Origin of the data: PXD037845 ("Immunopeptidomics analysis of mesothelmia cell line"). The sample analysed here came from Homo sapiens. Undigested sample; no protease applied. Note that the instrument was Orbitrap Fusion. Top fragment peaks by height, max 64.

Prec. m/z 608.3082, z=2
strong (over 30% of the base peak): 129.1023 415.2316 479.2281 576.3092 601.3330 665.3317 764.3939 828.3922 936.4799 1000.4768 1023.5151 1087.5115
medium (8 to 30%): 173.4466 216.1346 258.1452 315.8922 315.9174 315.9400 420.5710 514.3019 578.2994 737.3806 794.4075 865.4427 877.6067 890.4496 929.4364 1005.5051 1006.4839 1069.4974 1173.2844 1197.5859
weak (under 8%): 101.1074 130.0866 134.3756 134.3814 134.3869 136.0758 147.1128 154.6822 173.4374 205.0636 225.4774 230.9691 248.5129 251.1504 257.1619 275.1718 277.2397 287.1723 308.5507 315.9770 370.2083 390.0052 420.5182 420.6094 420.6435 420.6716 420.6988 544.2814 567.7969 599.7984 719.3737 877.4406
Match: KSATYSVGM[+15.9949]QK
Confidence in the match: secure
Lower-ranked matches: n/a
Formula: C51H86N14O18S; Intensity explained: 79%; Bond coverage: 10 of 10; Residues the ladder does not order: none
Fragment ions: 101.1074 a1, 129.1023 y1-H2O, 130.0866 y1-NH3, 136.0758 imm Y, 147.1128 y1, 216.1346 b2, 257.1619 y2-H2O, 258.1452 y2-NH3, 275.1718 y2, 287.1723 b3, 370.2083 b4-H2O, 415.2316 y4-CH4SO, 479.2281 y4, 514.3019 y5-CH4SO, 576.3092 p-CH4SO++, 578.2994 y5, 599.7984 p-NH3++, 601.3330 y6-CH4SO, 665.3317 y6, 719.3737 b7-H2O, 737.3806 b7, 764.3939 y7-CH4SO, 794.4075 b8, 828.3922 y7, 865.4427 y8-CH4SO, 877.4406 b9-CH4SO, 929.4364 y8, 936.4799 y9-CH4SO, 1000.4768 y9, 1005.5051 b10-CH4SO, 1023.5151 y10-CH4SO, 1069.4974 b10, 1087.5115 y10